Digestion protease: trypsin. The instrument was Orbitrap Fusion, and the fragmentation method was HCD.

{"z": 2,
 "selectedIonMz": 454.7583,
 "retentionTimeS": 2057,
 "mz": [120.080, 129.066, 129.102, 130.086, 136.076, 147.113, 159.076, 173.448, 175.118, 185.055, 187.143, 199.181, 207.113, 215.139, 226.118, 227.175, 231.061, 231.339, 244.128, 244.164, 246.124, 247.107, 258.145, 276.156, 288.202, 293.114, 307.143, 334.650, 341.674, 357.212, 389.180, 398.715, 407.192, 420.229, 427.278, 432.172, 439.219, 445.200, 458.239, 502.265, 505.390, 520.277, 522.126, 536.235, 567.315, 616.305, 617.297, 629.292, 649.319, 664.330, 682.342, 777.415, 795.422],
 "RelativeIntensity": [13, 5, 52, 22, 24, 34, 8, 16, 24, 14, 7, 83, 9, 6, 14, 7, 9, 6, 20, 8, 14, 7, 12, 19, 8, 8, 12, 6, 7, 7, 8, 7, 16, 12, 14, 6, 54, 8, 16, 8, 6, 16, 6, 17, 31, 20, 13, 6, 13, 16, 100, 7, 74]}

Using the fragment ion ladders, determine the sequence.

With m/z 454.7583 and charge 2+, the precursor has a neutral mass of 907.502 Da.

y ions in order from the C-terminus, measured from water plus a proton (19.018):
y1 147.113: +128.095 = K
y2 276.156: +129.043 = E
y3 439.219: +163.063 = Y
y4 567.315: +128.096 = K
y5 682.342: +115.027 = D
y6 795.422: +113.080 = L/I
The gap from the last y ion to the whole peptide (MH+) is 113.09, which corresponds to L/I

The assignment is IIDKYEK, and calculation gives its mass as 907.501 Da. The steps do not tell L from I, so the letters chosen there are not shown by the ladders.

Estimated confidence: 99%
What each peak is:
682.342  y5
199.181  a2
795.422  y6
439.219  y3
129.102  y1-18
147.113  y1
567.315  y4
136.076  Y immonium
130.086  y1-17
244.128  internal DK
276.156  y2
536.235  internal DKYE
520.277  internal IDKY
664.330  y5-18
407.192  internal DKY
258.145  y2-18
293.114  internal YE
227.175  b2
357.212  internal IDK
777.415  y6-18
341.674  y5(2+)